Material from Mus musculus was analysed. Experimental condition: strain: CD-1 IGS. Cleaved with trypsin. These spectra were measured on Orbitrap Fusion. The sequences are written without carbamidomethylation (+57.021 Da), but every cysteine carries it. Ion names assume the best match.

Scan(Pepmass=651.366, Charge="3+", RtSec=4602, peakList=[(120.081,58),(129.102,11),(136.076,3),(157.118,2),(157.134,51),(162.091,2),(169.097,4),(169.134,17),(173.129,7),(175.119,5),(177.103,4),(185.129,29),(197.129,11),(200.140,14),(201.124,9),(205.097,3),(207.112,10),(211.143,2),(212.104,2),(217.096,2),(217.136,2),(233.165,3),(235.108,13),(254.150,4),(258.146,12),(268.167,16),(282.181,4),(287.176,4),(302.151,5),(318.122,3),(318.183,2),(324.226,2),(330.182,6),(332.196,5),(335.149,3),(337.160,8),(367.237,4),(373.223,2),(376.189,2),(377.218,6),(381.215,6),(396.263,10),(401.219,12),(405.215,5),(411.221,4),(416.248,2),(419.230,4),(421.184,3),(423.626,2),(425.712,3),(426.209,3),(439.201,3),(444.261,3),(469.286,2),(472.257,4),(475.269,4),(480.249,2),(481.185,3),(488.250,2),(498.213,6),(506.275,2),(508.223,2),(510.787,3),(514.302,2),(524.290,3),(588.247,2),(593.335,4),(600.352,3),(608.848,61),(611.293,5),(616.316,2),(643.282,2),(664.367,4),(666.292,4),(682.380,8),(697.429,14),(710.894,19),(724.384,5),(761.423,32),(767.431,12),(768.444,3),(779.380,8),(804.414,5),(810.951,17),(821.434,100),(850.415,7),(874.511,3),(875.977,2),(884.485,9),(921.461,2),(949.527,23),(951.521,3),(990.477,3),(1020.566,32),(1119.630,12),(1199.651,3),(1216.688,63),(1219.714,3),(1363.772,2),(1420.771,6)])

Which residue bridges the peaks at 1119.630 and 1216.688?
The distance between the peaks is 97.058, which fits the residue mass of proline (P), 97.053.

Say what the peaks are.
175.12 [y1] | 335.15 [y2] | 498.21 [y3] | 611.29 [y4] | 724.38 [y5] | 821.43 [y6] | 411.22 [y6++] | 949.53 [y7] | 475.27 [y7++] | 1020.57 [y8] | 510.79 [y8++] | 1119.63 [y9] | 1216.69 [y10] | 608.85 [y10++] | 682.38 [y11++] | 1420.77 [y12] | 710.89 [y12++] | 767.43 [y13++] | 810.95 [y14++] | 884.49 [y15++] | 185.13 [b2] | 332.20 [b3] | 419.23 [b4] | 318.12 [y2-NH3] | 481.19 [y3-NH3] | 804.41 [y6-NH3] | 1199.65 [y10-NH3] | 875.98 [y15-NH3++] | 401.22 [b4-H2O] | 514.30 [b5-H2O] | 157.13 [a2] | 169.13 [int. PV-CO] | 173.13 [int. SI-CO] | 177.10 [int. GF-CO] | 197.13 [int. PV] | 200.14 [int. AK] | 201.12 [int. SI] | 205.10 [int. GF] | 211.14 [int. PL] | 258.15 [int. SIG] | 268.17 [int. PVA] | 302.15 [int. GFP] | 318.18 [int. IGF] | 324.23 [int. PLL] | 396.26 [int. PVAK] | 405.22 [int. FSIG] | 120.08 [Imm-F] | 136.08 [Imm-Y]

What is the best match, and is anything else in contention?
ALFSIGFPVAKPLLYCR [almost certain, 99%]
Apparently also in the isolation window: YAICSALAASALPALVM[+15.9949]SK, charge 3, m/z 651.68; its peaks: 235.11 [b2] | 480.25 [y4] | 508.22 [b4] | 593.34 [y5] | 664.37 [y6] | 666.29 [b6] | 761.42 [y7] | 779.38 [b7] | 850.42 [b8] | 874.51 [y8]